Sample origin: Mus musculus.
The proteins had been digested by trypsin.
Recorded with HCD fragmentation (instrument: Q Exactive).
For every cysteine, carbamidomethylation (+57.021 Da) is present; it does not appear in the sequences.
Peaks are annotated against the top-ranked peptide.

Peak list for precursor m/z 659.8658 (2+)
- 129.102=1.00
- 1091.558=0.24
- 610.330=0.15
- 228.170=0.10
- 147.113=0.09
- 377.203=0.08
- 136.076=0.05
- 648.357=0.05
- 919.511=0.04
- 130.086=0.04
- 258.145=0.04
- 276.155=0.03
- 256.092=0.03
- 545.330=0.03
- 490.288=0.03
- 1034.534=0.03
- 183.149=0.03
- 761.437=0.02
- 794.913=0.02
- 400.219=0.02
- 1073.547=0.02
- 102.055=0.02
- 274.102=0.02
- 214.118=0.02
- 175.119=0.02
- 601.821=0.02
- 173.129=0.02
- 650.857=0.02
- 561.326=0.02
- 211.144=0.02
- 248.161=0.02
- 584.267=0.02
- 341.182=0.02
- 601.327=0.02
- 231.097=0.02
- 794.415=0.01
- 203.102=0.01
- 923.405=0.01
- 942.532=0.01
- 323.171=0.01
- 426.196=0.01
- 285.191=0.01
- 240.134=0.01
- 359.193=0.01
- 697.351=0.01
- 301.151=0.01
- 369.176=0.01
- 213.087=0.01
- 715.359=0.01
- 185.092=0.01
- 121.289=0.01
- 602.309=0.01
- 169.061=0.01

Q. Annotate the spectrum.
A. 147.113 y1 +K; 276.155 y2 +E; 377.203 y3 +T; 490.288 y4 +I; 561.326 y5 +A; 648.357 y6 +S; 761.437 y7 +I; 919.511 y9 +GT; 1034.534 y10 +D; 1091.558 y11 +G; 610.330 y12²⁺ +K; 228.170 b2 +VK; 285.191 b3 +G; 400.219 b4 +D; 942.532 b10; 129.102 y1-H2O; 130.086 y1-NH3; 258.145 y2-H2O; 359.193 y3-H2O; 1073.547 y11-H2O; 601.327 y12-H2O²⁺; 601.821 y12-NH3²⁺; 211.144 b2-NH3; 650.857 parent-H2O²⁺; 203.102 internal TE-CO; 213.087 internal TE-H2O; 231.097 internal TE; 256.092 internal DGT-H2O; 274.102 internal DGT; 301.151 internal KGD; 102.055 Imm-E

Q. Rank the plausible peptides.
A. VKGDGTISAITEK - 99%